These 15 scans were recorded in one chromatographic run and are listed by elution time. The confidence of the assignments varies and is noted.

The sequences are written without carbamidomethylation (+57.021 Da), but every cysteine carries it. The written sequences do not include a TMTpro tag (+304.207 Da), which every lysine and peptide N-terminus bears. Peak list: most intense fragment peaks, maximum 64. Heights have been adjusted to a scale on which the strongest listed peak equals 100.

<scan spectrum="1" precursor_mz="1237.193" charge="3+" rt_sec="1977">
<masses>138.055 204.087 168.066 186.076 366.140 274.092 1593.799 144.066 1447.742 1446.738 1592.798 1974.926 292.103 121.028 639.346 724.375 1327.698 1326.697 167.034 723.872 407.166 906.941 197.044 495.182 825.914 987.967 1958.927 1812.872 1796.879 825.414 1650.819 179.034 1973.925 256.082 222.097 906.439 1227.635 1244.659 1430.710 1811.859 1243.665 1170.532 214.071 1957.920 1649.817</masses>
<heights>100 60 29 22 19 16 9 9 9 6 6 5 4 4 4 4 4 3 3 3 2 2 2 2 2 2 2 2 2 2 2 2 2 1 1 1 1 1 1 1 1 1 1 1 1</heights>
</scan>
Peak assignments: none
Best hit: no peptide assigned

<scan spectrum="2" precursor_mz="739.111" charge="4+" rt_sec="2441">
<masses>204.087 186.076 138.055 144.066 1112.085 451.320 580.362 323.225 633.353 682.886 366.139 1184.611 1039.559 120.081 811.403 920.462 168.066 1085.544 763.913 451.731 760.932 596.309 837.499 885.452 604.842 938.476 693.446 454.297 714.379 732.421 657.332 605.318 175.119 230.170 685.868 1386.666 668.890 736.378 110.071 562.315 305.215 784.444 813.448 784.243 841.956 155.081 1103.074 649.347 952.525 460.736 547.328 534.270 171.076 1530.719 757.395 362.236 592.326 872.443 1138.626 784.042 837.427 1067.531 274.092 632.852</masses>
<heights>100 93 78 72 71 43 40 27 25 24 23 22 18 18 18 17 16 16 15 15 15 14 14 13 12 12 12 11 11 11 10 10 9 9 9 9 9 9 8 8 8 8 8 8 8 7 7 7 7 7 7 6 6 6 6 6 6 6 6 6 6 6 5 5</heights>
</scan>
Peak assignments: 451.320 (y1), 580.362 (y2), 693.446 (y3), 837.499 (y5), 952.525 (y6), 1039.559 (y7), 1138.626 (y8), 562.315 (b2), 649.347 (b3), 736.378 (b4), 837.427 (b5), 938.476 (b6), 1085.544 (b7), 1184.611 (b8), 1386.666 (b10), 1530.719 (b12), 920.462 (b6-18), 1067.531 (b7-18), 138.055 (ox HexNAc fragment), 144.066 (ox HexNAc fragment), 168.066 (ox HexNAc-2H2O), 186.076 (ox HexNAc-H2O), 204.087 (ox HexNAc), 366.139 (ox HexHexNAc), 1112.085 (Y0^2+), 120.081 (imm(F)), 305.215 (tag ion)
Best hit: QESSTTFVSDGSLEK with O-linked sugar of composition HexNAc2Hex2 (+730.264 Da) (unlocalised) (prob. 0.90)

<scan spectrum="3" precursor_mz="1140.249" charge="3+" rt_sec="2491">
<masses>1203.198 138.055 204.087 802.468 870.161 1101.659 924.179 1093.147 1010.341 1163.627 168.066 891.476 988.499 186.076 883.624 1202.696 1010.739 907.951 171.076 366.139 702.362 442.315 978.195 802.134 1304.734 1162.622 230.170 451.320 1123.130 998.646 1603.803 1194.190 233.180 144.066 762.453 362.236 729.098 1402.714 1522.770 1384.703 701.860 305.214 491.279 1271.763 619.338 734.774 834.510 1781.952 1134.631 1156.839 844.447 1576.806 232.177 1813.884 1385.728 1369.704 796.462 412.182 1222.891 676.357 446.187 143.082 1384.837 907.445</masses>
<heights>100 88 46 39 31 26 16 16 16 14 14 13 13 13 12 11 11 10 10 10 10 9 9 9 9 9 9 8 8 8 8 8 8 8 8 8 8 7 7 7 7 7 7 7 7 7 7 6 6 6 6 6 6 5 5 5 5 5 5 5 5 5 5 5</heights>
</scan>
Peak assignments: 451.320 (y1), 883.624 (y2), 442.315 (y2^2+), 998.646 (y3), 1271.763 (y5), 1384.837 (y6), 138.055 (ox HexNAc fragment), 144.066 (ox HexNAc fragment), 168.066 (ox HexNAc-2H2O), 186.076 (ox HexNAc-H2O), 204.087 (ox HexNAc), 366.139 (ox HexHexNAc), 734.774 (Y0^3+), 802.468 (Y1^3+), 870.161 (Y2^3+), 924.179 (Y3^3+), 978.195 (Y4^3+), 1101.659 (Y0^2+), 1203.198 (Y1^2+), 1304.734 (Y2^2+), 305.214 (tag ion)
Best hit: N[Glycan:HexNAc2Hex5]VTAQICIDKK (prob. 0.90)
Elemental formula: C124[13C]21H247N21[15N]6O62S; Intensity explained: 58%; Stretches of unproven order: N1-Q5, C7-I8

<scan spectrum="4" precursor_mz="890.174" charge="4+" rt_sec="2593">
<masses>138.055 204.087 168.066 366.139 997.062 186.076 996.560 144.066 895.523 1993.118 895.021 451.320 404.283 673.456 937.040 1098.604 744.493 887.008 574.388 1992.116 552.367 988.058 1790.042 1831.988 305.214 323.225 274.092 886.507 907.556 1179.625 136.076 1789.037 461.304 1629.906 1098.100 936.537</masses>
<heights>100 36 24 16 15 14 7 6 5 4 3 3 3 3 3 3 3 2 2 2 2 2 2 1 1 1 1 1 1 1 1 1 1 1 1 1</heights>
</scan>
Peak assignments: 451.320 (y1), 552.367 (y2), 404.283 (b1), 461.304 (b2), 574.388 (b3), 673.456 (b4), 744.493 (b5), 907.556 (b6), 138.055 (ox HexNAc fragment), 144.066 (ox HexNAc fragment), 168.066 (ox HexNAc-2H2O), 186.076 (ox HexNAc-H2O), 204.087 (ox HexNAc), 366.139 (ox HexHexNAc), 895.021 (Y0^2+), 996.560 (Y1^2+), 1098.100 (Y2^2+), 1789.037 (Y0), 1992.116 (Y1), 136.076 (imm(Y)), 305.214 (tag ion), 895.523 (Y0^2+ M+1), 997.062 (Y1^2+ M+1), 1098.604 (Y2^2+ M+1), 1790.042 (Y0 M+1), 1993.118 (Y1 M+1)
Best hit: VGLVAYSNETK, glycosylated (about 1769 Da of glycan, composition uncertain) (prob. 0.90)

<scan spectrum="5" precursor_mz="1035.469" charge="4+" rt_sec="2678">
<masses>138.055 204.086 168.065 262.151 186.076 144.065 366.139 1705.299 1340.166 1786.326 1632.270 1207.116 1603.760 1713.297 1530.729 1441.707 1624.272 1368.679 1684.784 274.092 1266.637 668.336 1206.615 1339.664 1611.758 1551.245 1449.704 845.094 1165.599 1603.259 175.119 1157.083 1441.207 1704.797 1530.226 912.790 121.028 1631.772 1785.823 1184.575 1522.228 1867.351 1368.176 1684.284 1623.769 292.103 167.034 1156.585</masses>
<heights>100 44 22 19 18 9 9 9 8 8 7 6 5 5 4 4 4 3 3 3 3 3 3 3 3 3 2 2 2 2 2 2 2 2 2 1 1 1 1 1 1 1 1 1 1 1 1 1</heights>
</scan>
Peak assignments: none
Best hit: no confident match

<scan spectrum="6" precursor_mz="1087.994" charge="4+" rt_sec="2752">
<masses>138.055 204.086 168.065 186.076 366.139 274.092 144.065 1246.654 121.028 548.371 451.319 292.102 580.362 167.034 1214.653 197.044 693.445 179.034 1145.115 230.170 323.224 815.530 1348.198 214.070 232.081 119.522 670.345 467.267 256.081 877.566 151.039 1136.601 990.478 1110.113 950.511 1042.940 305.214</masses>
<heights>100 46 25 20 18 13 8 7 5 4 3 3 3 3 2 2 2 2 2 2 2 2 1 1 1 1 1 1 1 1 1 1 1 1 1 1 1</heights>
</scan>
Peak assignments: 451.319 (y1), 580.362 (y2), 693.445 (y3), 877.566 (y5), 138.055 (ox HexNAc fragment), 144.065 (ox HexNAc fragment), 168.065 (ox HexNAc-2H2O), 186.076 (ox HexNAc-H2O), 204.086 (ox HexNAc), 274.092 (ox NeuAc-H2O), 292.102 (ox NeuAc), 366.139 (ox HexHexNAc), 1145.115 (Y0^2+), 1246.654 (Y1^2+), 1348.198 (Y2^2+), 305.214 (tag ion)
Best hit: ETNTTSQM[Oxidation]QAALLEK, glycosylated (about 2060 Da of glycan, composition uncertain) (prob. 0.90)

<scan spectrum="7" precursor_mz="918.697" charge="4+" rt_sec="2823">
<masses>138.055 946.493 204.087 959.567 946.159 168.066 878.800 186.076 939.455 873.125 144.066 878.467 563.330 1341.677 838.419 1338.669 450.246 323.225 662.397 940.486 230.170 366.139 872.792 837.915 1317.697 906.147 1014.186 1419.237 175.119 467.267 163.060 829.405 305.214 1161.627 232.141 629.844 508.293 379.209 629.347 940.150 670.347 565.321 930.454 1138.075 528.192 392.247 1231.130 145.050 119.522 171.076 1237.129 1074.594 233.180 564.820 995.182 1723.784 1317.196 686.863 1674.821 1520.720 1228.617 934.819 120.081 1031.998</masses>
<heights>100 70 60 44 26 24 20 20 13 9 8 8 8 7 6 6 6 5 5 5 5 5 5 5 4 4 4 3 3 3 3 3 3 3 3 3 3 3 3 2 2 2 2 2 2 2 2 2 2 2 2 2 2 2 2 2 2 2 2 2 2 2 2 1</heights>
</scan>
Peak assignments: 175.119 (y1), 232.141 (y2), 379.209 (y3), 450.246 (y4), 563.330 (y5), 662.397 (y6), 959.567 (y9), 1074.594 (y10), 1161.627 (y11), 392.247 (b1), 564.820 (b5^2+), 629.347 (b6^2+), 1674.821 (b10), 837.915 (b10^2+), 829.405 (b10-17^2+), 138.055 (ox HexNAc fragment), 144.066 (ox HexNAc fragment), 168.066 (ox HexNAc-2H2O), 186.076 (ox HexNAc-H2O), 204.087 (ox HexNAc), 366.139 (ox HexHexNAc), 528.192 (ox Hex2HexNAc), 878.467 (Y0^3+), 946.159 (Y1^3+), 1317.196 (Y0^2+), 120.081 (imm(F)), 305.214 (tag ion), 565.321 (b5^2+ M+1), 629.844 (b6^2+ M+1), 838.419 (b10^2+ M+1), 878.800 (Y0^3+ M+1), 946.493 (Y1^3+ M+1), 1317.697 (Y0^2+ M+1)
Best hit: SSCGKENTSDPSLVIAFGR, glycosylated (about 1038 Da of glycan, composition uncertain) (prob. 0.90)

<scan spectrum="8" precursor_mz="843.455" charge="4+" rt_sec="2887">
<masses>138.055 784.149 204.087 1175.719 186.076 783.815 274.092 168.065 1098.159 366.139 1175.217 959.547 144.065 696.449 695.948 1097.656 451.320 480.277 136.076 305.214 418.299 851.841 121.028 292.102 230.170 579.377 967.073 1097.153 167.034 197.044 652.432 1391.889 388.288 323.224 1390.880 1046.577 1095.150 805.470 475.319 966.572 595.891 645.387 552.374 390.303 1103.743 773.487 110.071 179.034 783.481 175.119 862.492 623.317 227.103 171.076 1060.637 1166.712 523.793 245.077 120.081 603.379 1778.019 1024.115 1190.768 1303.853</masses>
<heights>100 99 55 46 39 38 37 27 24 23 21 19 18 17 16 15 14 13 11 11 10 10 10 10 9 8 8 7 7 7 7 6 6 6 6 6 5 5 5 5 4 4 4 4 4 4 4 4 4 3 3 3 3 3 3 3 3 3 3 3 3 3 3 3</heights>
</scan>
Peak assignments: 451.320 (y1), 579.377 (y2), 805.470 (y4), 862.492 (y5), 959.547 (y6), 480.277 (y6^2+), 1046.577 (y7), 523.793 (y7^2+), 966.572 (y13^2+), 418.299 (b1), 475.319 (b2), 1103.743 (b5), 552.374 (b5^2+), 1190.768 (b6), 595.891 (b6^2+), 1303.853 (b7), 652.432 (b7^2+), 1390.880 (b8), 695.948 (b8^2+), 390.303 (a1), 138.055 (ox HexNAc fragment), 144.065 (ox HexNAc fragment), 168.065 (ox HexNAc-2H2O), 186.076 (ox HexNAc-H2O), 204.087 (ox HexNAc), 274.092 (ox NeuAc-H2O), 292.102 (ox NeuAc), 366.139 (ox HexHexNAc), 783.815 (Y0^3+), 1175.217 (Y0^2+), 227.103 (PE internal), 305.214 (tag ion), 696.449 (b8^2+ M+1), 784.149 (Y0^3+ M+1), 967.073 (y13^2+ M+1), 1175.719 (Y0^2+ M+1), 1391.889 (b8 M+1)
Best hit: IGPKVSLSPGPEQK, carrying O-linked sugar of composition HexNAc2Hex2NeuAc1 (+1021.360 Da) at an undetermined site (prob. 0.90)

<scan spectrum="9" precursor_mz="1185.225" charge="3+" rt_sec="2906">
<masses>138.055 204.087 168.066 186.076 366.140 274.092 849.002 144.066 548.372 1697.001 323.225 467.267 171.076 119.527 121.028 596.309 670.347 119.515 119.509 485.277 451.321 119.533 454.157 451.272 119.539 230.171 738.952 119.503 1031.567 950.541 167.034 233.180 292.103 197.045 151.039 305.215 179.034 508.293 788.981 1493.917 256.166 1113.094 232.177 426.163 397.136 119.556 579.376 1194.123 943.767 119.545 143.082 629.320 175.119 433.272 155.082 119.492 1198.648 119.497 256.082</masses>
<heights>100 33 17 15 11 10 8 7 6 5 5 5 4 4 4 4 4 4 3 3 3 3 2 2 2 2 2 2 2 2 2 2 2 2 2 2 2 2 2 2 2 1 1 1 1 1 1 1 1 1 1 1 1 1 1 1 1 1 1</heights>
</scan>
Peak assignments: 451.321 (y1), 548.372 (y2), 138.055 (ox HexNAc fragment), 144.066 (ox HexNAc fragment), 168.066 (ox HexNAc-2H2O), 186.076 (ox HexNAc-H2O), 204.087 (ox HexNAc), 274.092 (ox NeuAc-H2O), 292.103 (ox NeuAc), 366.140 (ox HexHexNAc), 849.002 (Y1^2+), 950.541 (Y2^2+), 1031.567 (Y3^2+), 1493.917 (Y0), 1697.001 (Y1), 305.215 (tag ion)
Best hit: IENITAPK with an N-glycan of about 2060 Da, composition not settled (prob. 0.90)

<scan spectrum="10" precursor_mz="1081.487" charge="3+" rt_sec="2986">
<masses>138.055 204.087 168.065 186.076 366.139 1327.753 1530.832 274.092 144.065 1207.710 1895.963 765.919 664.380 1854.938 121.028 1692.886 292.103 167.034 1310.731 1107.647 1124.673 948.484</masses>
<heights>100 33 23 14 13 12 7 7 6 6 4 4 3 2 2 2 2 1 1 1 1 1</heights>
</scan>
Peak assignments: none
Best hit: no peptide assigned

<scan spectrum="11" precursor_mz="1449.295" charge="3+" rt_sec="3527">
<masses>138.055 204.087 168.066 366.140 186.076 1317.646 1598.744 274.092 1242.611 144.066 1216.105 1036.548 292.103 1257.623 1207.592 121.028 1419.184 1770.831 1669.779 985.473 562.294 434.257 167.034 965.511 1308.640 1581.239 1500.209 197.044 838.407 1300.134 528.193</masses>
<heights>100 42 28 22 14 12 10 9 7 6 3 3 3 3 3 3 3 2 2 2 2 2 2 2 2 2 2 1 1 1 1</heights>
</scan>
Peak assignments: 562.294 (y5), 838.407 (y7), 985.473 (y8), 1242.611 (y11), 1598.744 (y15), 1669.779 (y16), 1770.831 (y17), 434.257 (b1), 138.055 (ox HexNAc fragment), 144.066 (ox HexNAc fragment), 168.066 (ox HexNAc-2H2O), 186.076 (ox HexNAc-H2O), 204.087 (ox HexNAc), 274.092 (ox NeuAc-H2O), 292.103 (ox NeuAc), 366.140 (ox HexHexNAc), 528.193 (ox Hex2HexNAc), 1216.105 (Y0^2+), 1317.646 (Y1^2+), 1419.184 (Y2^2+), 1500.209 (Y3^2+), 1581.239 (Y4^2+)
Best hit: EN[Glycan:HexNAc4Hex5NeuAc1]LTAPGSDSAVFFEQGTTR at M+1 (prob. 0.90)
Elemental formula: C172[13C]7H283N31[15N]2O90; Intensity explained: 93%; Stretches of unproven order: N2-L3, P6-D9, S10-V12, F14-E15, Q16-R20

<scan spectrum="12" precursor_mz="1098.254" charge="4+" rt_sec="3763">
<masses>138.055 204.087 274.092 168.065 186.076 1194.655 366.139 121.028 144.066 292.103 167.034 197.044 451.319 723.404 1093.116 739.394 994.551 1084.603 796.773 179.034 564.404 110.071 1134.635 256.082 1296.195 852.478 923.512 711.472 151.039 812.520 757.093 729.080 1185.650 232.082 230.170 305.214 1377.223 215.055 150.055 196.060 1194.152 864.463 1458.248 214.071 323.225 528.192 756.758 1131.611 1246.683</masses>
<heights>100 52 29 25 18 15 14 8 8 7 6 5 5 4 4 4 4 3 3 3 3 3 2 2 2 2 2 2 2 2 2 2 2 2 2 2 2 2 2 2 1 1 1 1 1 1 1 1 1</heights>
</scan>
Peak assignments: 451.319 (y1), 564.404 (y2), 711.472 (y3), 812.520 (y4), 739.394 (b4), 852.478 (b5), 923.512 (b6), 994.551 (b7), 1131.611 (b8), 138.055 (ox HexNAc fragment), 144.066 (ox HexNAc fragment), 168.065 (ox HexNAc-2H2O), 186.076 (ox HexNAc-H2O), 204.087 (ox HexNAc), 274.092 (ox NeuAc-H2O), 292.103 (ox NeuAc), 366.139 (ox HexHexNAc), 528.192 (ox Hex2HexNAc), 729.080 (Y0^3+), 796.773 (Y1^3+), 864.463 (Y2^3+), 1093.116 (Y0^2+), 1194.655 (Y1^2+), 1296.195 (Y2^2+), 1377.223 (Y3^2+), 1458.248 (Y4^2+), 110.071 (imm(H)), 305.214 (tag ion)
Best hit: TFADLAAHN[Glycan:HexNAc4Hex5NeuAc2]QTFLK (prob. 0.90)
Elemental formula: C172[13C]14H295N27[15N]4O88; Intensity explained: 85%; Stretches of unproven order: T1-D4, N9-Q10

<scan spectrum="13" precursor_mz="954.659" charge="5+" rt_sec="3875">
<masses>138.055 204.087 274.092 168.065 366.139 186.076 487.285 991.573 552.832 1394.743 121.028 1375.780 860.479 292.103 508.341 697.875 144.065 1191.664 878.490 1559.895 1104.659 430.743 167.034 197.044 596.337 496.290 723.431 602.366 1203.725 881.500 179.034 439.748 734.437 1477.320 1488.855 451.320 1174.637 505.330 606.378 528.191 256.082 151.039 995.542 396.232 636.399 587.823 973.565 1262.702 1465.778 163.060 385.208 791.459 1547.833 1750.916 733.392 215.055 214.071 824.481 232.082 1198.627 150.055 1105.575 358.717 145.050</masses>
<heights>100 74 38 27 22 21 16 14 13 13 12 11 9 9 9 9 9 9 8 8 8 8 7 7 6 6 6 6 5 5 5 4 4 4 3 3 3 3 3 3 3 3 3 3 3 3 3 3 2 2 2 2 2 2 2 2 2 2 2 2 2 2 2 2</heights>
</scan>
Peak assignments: none
Best hit: unassigned

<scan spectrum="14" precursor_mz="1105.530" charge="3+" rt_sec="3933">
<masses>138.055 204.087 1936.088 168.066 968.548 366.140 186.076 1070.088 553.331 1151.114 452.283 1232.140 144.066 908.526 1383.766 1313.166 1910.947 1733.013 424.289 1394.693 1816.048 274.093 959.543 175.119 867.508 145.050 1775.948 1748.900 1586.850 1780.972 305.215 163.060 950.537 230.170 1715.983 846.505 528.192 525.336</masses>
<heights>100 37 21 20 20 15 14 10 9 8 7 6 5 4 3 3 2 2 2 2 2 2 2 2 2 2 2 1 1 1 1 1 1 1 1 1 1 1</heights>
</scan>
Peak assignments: 175.119 (y1), 452.283 (b1), 553.331 (b2), 846.505 (b5), 424.289 (a1), 525.336 (a2), 138.055 (ox HexNAc fragment), 144.066 (ox HexNAc fragment), 168.066 (ox HexNAc-2H2O), 186.076 (ox HexNAc-H2O), 204.087 (ox HexNAc), 366.140 (ox HexHexNAc), 528.192 (ox Hex2HexNAc), 968.548 (Y1^2+), 1070.088 (Y2^2+), 1151.114 (Y3^2+), 1232.140 (Y4^2+), 1313.166 (Y5^2+), 1733.013 (Y0), 1936.088 (Y1), 305.215 (tag ion)
Best hit: FTPPVVN[Glycan:HexNAc3Hex6]VTWLR (prob. 0.90)
Elemental formula: C137[13C]7H229N21[15N]2O64; Intensity explained: 91%; Stretches of unproven order: P3-V5, V6-L11

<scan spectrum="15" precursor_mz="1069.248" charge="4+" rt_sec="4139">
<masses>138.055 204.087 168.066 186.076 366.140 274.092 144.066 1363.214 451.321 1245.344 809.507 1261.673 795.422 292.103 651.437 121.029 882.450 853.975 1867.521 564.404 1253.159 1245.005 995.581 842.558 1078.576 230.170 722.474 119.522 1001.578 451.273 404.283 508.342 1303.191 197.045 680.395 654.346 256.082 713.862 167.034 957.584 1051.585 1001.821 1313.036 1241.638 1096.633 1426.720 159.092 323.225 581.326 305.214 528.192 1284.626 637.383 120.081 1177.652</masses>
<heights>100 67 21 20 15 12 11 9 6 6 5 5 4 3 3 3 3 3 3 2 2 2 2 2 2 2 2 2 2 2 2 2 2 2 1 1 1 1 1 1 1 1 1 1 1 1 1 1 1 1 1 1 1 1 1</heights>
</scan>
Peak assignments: 451.321 (y1), 564.404 (y2), 651.437 (y3), 722.474 (y4), 809.507 (y5), 995.581 (y6), 1096.633 (y7), 581.326 (b2), 680.395 (b3), 795.422 (b4), 882.450 (b5), 1078.576 (b7), 1241.638 (b8), 1426.720 (b10), 138.055 (ox HexNAc fragment), 144.066 (ox HexNAc fragment), 168.066 (ox HexNAc-2H2O), 186.076 (ox HexNAc-H2O), 204.087 (ox HexNAc), 274.092 (ox NeuAc-H2O), 292.103 (ox NeuAc), 366.140 (ox HexHexNAc), 528.192 (ox Hex2HexNAc), 1261.673 (Y0^2+), 1363.214 (Y1^2+), 120.081 (imm(F)), 159.092 (imm(W)), 305.214 (tag ion)
Best hit: FEVDSPVYN[Glycan:HexNAc4Hex4NeuAc1]ATWSASLK (prob. 0.90)
Elemental formula: C171[13C]14H287N27[15N]4O82; Intensity explained: 86%; Stretches of unproven order: F1-E2, P6-V7, N9-A10

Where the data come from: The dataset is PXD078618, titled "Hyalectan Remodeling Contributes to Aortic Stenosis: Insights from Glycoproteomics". Sample organism: Homo sapiens. Conditions of this sample: material: aortic valve leaflet; extract: guanidine HCl extract, glycopeptide enriched (HILIC-Z); multiplexed groups: control valve, noncalcified and calcified regions of diseased valve, pooled reference. Protease for the digest: trypsin. Fragmentation was carried out by HCD, with Orbitrap Ascend as the instrument.